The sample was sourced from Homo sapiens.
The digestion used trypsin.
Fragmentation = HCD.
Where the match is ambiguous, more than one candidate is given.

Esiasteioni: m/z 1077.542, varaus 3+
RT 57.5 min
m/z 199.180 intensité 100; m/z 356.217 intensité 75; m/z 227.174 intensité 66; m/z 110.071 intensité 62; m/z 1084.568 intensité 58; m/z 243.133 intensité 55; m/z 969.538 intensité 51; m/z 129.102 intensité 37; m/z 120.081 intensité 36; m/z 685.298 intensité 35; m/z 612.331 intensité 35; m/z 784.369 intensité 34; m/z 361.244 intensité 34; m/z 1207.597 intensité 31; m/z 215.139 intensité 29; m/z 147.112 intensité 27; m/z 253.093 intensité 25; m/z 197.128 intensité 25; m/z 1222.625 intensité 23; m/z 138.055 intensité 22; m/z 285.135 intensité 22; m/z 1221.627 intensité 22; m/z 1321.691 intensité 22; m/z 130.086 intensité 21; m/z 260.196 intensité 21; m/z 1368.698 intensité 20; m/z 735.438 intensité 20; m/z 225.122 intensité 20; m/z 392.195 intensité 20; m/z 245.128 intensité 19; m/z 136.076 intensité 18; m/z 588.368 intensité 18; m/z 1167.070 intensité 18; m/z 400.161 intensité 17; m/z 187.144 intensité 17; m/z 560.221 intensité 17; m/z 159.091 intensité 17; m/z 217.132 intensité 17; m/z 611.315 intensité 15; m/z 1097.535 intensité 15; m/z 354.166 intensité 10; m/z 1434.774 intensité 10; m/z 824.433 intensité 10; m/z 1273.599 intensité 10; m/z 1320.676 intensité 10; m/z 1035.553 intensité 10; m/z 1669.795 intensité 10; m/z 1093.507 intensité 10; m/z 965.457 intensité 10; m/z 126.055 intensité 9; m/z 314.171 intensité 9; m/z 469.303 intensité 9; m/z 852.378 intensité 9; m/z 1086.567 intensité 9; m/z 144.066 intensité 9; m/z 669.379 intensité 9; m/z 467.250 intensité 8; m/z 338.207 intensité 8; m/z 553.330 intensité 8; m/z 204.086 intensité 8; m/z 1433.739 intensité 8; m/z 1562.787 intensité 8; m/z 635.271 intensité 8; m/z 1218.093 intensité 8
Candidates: {"LLELEAQTHGDILQWDFHDSFFNLTLK": "99%"}
PTMs: none; Molecular formula: C150H220N36O44; Monoisotopic mass: 3229.6084 Da; Intensity explained: 72%; Bonds covered: 18 of 26; Organism: Homo sapiens; Residues the ladder does not order: E5-A6, Q7-T8, G10-D11, L13-Q14, W15-D16, S20-F21, N23-L24
Fragment ions: imm H (110.07); imm F (120.08); y1-H2O (129.10); y1-NH3 (130.09); y1 (147.11); imm W (159.09); int(LT-CO) (187.14); int(LT-H2O) (197.13); a2 (199.18); int(LT) (215.14); int(LE-H2O) (225.12); b2 (227.17); int(LE) (243.13); int(HD) (253.09); y2 (260.20); int(FH) (285.14); int(LEA) (314.17); b3-H2O (338.21); b3 (356.22); y3 (361.24); int(DFH) (400.16); b4 (469.30); y5 (588.37); y10++ (611.32); b6 (669.38); y6 (735.44); y8 (969.54); b9 (1035.55); y9 (1084.57); y19++ (1167.07); b11 (1207.60); y10 (1221.63); y10 iso1 (1222.63); b12 (1320.68); y11 (1368.70); y13 (1669.80)